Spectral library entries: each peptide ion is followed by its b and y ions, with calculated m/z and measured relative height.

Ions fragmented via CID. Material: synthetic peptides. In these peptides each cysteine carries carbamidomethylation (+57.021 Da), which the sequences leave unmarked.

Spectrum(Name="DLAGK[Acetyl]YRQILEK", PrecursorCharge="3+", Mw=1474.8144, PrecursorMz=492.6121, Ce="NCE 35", peaks={229.118: (10, "b(2)"), 300.155: (3, "b(3)"), 475.277: (2, "y(7)++"), 560.330: (1, "y(8)++"), 588.840: (17, "y(9)++"), 624.359: (100, "y(10)++")})

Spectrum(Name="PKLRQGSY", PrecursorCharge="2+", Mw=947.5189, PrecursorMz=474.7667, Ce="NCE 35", peaks={182.081: (17, "y(1)"), 226.155: (20, "b(2)"), 269.113: (4, "y(2)"), 312.203: (3, "b(5)++"), 326.135: (2, "y(3)"), 339.239: (11, "b(3)"), 340.714: (6, "b(6)++"), 362.193: (2, "y(6)++"), 384.230: (50, "b(7)++"), 426.240: (46, "y(7)++"), 454.193: (5, "y(4)"), 495.340: (9, "b(4)"), 610.294: (24, "y(5)"), 623.399: (6, "b(5)"), 680.420: (6, "b(6)"), 723.378: (100, "y(6)"), 767.452: (15, "b(7)"), 851.473: (12, "y(7)")})

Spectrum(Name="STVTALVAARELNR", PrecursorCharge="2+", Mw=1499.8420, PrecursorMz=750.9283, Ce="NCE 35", peaks={289.162: (3, "y(2)"), 389.203: (3, "b(4)"), 402.246: (17, "y(3)"), 415.236: (3, "y(7)++"), 460.240: (4, "b(5)"), 464.770: (3, "y(8)++"), 521.312: (5, "y(9)++"), 531.289: (13, "y(4)"), 550.309: (1, "b(11)++"), 556.830: (3, "y(10)++"), 573.324: (6, "b(6)"), 606.851: (1, "b(12)++"), 607.354: (7, "y(11)++"), 656.888: (10, "y(12)++"), 672.393: (6, "b(7)"), 687.390: (100, "y(5)"), 707.412: (11, "y(13)++"), 758.427: (1, "y(6)"), 814.467: (3, "b(9)"), 829.464: (7, "y(7)"), 928.532: (8, "y(8)"), 970.568: (11, "b(10)"), 1041.616: (4, "y(9)"), 1099.611: (31, "b(11)"), 1112.653: (2, "y(10)"), 1212.695: (7, "b(12)"), 1213.701: (6, "y(11)"), 1326.738: (29, "b(13)")})

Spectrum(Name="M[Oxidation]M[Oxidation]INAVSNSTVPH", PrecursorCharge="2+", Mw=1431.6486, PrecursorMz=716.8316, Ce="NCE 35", peaks={253.130: (80, "y(2)"), 295.078: (20, "b(2)"), 327.664: (2, "y(6)++"), 352.198: (19, "y(3)"), 371.180: (2, "y(7)++"), 408.162: (20, "b(3)"), 453.246: (6, "y(4)"), 456.233: (1, "y(9)++"), 513.254: (7, "y(10)++"), 522.205: (18, "b(4)"), 540.278: (19, "y(5)"), 593.242: (44, "b(5)"), 643.314: (10, "y(12)++"), 654.321: (26, "y(6)"), 692.311: (53, "b(6)"), 741.353: (100, "y(7)"), 779.343: (6, "b(7)"), 840.421: (46, "y(8)"), 893.386: (14, "b(8)"), 911.458: (27, "y(9)"), 980.418: (5, "b(9)"), 1025.501: (52, "y(10)"), 1081.465: (12, "b(10)"), 1138.585: (25, "y(11)"), 1180.534: (54, "b(11)"), 1277.586: (32, "b(12)")})

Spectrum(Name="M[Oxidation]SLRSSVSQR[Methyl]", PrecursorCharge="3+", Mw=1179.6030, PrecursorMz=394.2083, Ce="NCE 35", peaks={189.135: (7, "y(1)"), 202.616: (13, "y(3)++"), 235.075: (6, "b(2)"), 252.634: (13, "b(4)++"), 295.666: (2, "y(5)++"), 296.150: (5, "b(5)++"), 317.193: (24, "y(2)"), 339.666: (31, "b(6)++"), 348.159: (10, "b(3)"), 404.225: (100, "y(3)"), 417.233: (16, "y(7)++"), 432.716: (7, "b(8)++"), 473.775: (43, "y(8)++"), 496.745: (3, "b(9)++"), 503.294: (29, "y(4)"), 504.260: (12, "b(4)"), 517.291: (23, "y(9)++"), 590.326: (2, "y(5)"), 591.292: (2, "b(5)"), 677.358: (2, "y(6)"), 678.324: (10, "b(6)"), 777.392: (3, "b(7)")})

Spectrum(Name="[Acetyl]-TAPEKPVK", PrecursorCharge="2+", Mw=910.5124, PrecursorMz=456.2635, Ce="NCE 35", peaks={147.113: (3, "y(1)"), 215.103: (2, "b(2)"), 300.689: (1, "y(5)++"), 343.234: (6, "y(3)"), 349.216: (100, "y(6)++"), 384.734: (57, "y(7)++"), 441.198: (10, "b(4)"), 471.329: (7, "y(4)"), 569.293: (5, "b(5)"), 600.372: (6, "y(5)"), 666.346: (1, "b(6)"), 697.424: (35, "y(6)"), 765.414: (3, "b(7)"), 768.461: (3, "y(7)")})

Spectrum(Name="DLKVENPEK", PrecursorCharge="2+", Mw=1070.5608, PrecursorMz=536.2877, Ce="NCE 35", peaks={229.118: (5, "b(2)"), 357.213: (32, "b(3)"), 358.185: (5, "y(6)++"), 373.208: (54, "y(3)"), 422.232: (89, "y(7)++"), 456.282: (1, "b(4)"), 463.235: (1, "b(8)++"), 478.774: (100, "y(8)++"), 487.251: (4, "y(4)"), 699.367: (27, "b(6)"), 715.362: (67, "y(6)"), 843.457: (25, "y(7)"), 925.463: (7, "b(8)")})

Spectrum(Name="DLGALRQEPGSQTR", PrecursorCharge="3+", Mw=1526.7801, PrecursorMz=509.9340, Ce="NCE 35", peaks={229.118: (9, "b(2)"), 286.140: (3, "b(3)"), 323.169: (23, "y(6)++"), 357.177: (6, "b(4)"), 442.235: (30, "b(8)++"), 451.720: (2, "y(8)++"), 470.261: (2, "b(5)"), 491.257: (3, "y(4)"), 529.771: (9, "y(9)++"), 548.279: (4, "y(5)"), 586.313: (21, "y(10)++"), 621.831: (5, "y(11)++"), 626.362: (1, "b(6)"), 645.331: (22, "y(6)"), 650.342: (100, "y(12)++"), 883.463: (7, "b(8)")})

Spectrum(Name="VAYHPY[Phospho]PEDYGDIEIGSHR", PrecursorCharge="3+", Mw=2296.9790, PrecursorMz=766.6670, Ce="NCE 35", peaks={228.619: (1, "y(4)++"), 285.161: (4, "y(5)++"), 312.178: (5, "y(2)"), 349.683: (3, "y(6)++"), 399.210: (11, "y(3)"), 406.225: (11, "y(7)++"), 454.689: (2, "b(7)++"), 456.231: (64, "y(4)"), 463.738: (4, "y(8)++"), 471.235: (10, "b(4)"), 492.249: (8, "y(9)++"), 519.210: (2, "b(8)++"), 568.288: (2, "b(5)"), 569.315: (56, "y(5)"), 573.781: (26, "y(10)++"), 576.724: (9, "b(9)++"), 631.294: (7, "y(11)++"), 658.255: (13, "b(10)++"), 686.766: (6, "b(11)++"), 695.815: (3, "y(12)++"), 698.358: (74, "y(6)"), 744.342: (100, "y(13)++"), 800.821: (17, "b(13)++"), 811.442: (54, "y(7)"), 865.857: (46, "y(14)++"), 908.370: (2, "b(7)"), 914.383: (57, "y(15)++"), 921.885: (5, "b(15)++"), 926.469: (12, "y(8)"), 950.396: (6, "b(16)++"), 982.912: (3, "y(16)++"), 983.490: (24, "y(9)"), 993.911: (2, "b(17)++"), 1037.413: (9, "b(8)"), 1062.441: (9, "b(18)++"), 1064.444: (10, "y(17)++"), 1099.963: (3, "y(18)++"), 1146.554: (6, "y(10)"), 1152.440: (22, "b(9)"), 1261.581: (2, "y(11)"), 1315.503: (7, "b(10)"), 1372.525: (4, "b(11)"), 1390.623: (1, "y(12)"), 1487.676: (21, "y(13)"), 1600.636: (4, "b(13)"), 1729.678: (2, "b(14)"), 1730.706: (4, "y(14)")})